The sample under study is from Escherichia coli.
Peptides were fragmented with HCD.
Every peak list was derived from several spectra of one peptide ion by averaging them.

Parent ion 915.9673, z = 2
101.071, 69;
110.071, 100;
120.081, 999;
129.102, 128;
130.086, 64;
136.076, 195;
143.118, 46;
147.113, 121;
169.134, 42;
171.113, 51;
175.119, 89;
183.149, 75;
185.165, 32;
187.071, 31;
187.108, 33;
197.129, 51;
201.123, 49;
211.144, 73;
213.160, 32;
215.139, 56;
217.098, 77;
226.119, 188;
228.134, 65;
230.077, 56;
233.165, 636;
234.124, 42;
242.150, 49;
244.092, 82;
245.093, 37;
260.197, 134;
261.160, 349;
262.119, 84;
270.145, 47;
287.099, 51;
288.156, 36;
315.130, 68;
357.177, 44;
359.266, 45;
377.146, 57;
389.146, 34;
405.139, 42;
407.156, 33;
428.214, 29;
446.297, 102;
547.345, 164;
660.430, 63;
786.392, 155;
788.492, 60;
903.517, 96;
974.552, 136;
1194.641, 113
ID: FLFNN[+0.9840]GYADQITSVLK - leaning or FLFN[+0.9840]NGYADQITSVLK - doubtful
Protein's organism: Escherichia coli
What each peak is for the first candidate: 147.11 y1 | 260.20 y2 | 359.27 y3 | 446.30 y4 | 547.35 y5 | 660.43 y6 | 788.49 y7 | 903.52 y8 | 974.55 y9 | 1194.64 y11 | 261.16 b2 | 129.10 y1-H2O | 130.09 y1-NH3 | 233.17 a2 | 185.17 int VL-CO | 187.07 int AD | 187.11 int SV | 197.13 int IT-H2O | 213.16 int VL | 215.14 int IT | 230.08 int NN[+0.9840] | 234.12 int FN-CO | 242.15 int QI | 244.09 int DQ | 262.12 int FN | 270.15 int TSV-H2O | 287.10 int NN[+0.9840]G | 288.16 int TSV | 315.13 int ADQ | 357.18 int DQI | 377.15 int FNN[+0.9840] | 407.16 int N[+0.9840]GYA | 428.21 int ADQI | 101.07 Imm-Q | 120.08 Imm-F | 136.08 Imm-Y